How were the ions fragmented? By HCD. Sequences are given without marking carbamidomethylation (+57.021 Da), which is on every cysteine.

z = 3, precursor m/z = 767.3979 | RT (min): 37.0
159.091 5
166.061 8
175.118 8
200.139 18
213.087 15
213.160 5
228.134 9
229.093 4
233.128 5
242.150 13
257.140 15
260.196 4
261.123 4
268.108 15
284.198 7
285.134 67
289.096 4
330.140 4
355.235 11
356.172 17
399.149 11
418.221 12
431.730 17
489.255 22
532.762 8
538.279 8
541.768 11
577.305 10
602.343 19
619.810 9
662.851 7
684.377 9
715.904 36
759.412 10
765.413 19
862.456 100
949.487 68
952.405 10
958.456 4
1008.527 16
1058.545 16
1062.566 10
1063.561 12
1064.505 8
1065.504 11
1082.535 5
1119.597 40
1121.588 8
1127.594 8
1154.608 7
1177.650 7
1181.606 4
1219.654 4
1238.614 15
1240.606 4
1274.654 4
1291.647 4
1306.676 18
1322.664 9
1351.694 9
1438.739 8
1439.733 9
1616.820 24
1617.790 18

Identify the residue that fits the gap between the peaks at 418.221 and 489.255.
Delta = 71.034; match: alanine (A) (residue mass 71.037).

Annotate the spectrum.
175.118,y1+ +R
418.221,y3+ +GW
489.255,y4+ +A
602.343,y5+ +L
765.413,y6+ +Y
862.456,y7+ +P
431.730,y7++
949.487,y8+ +S
1062.566,y9+ +L
1119.597,y10+ +G
1616.820,y15+
1008.527,y19++
285.134,b2+ +FH
356.172,b3+ +A
684.377,b6+ +SLK
1082.535,b10+
541.768,b10++
1181.606,b11+ +V
1238.614,b12+ +G
619.810,b12++
1351.694,b13+ +L
1438.739,b14+ +S
538.279,b5-H2O+
1064.505,b10-H2O+
1065.504,b10-NH3+
532.762,b10-H2O++
257.140,a2+
233.128,internal PY-CO
242.150,internal LAG
261.123,internal PY
399.149,internal PEGD
159.091,W immonium
1063.561,y9+ isotope
1439.733,b14+ isotope

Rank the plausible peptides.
{"FHASLKPEGDVGLSPYLAGWR": "secure, 99%"}

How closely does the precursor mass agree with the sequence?
The error is -1.3 ppm, given a calculated m/z of 767.3989.

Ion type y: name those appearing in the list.
y1, y3, y4, y5, y6, y7, y8, y9, y10, y15 and y19.